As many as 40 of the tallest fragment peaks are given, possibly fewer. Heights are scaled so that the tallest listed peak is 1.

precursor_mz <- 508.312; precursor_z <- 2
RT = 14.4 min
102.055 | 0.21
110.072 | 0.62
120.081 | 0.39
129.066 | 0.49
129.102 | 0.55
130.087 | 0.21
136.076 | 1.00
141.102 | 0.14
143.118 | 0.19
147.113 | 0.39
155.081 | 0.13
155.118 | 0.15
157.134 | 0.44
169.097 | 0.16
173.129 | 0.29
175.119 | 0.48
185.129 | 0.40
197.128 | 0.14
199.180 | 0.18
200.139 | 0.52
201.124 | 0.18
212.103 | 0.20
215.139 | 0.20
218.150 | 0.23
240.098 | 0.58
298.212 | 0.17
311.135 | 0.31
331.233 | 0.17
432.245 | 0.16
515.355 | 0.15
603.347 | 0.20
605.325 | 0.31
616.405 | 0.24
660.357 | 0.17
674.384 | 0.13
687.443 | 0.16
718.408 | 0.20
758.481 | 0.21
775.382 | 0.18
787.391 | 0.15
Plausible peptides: {"AIILATGASAK": "near certain, 99%"}
Modifications: none | Molecular formula: C45H82N12O14 | Calculated mass: 1014.6073 Da | Bonds covered: 5 of 10 | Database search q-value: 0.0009 | Specificity: one end was not made by the enzyme
Ion assignments: y1-H2O (129.102), y1-NH3 (130.087), y1 (147.113), a2 (157.134), b2 (185.129), y2-H2O (200.139), y2-NH3 (201.124), y2 (218.150), b3 (298.212), y7 (605.325), y8 (718.408)

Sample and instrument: The sample was sourced from Saccharomyces cerevisiae. Recorded for this sample: material: affinity-purified protein complexes from cell lysate; medium: YPD rich medium; time: grown to OD600 1.0; extract: anti-FLAG or IgG bead affinity purification, on-bead trypsin digest. Digestion enzyme: trypsin. The fragmentation method was HCD, and the measurements were made on Q Exactive HF.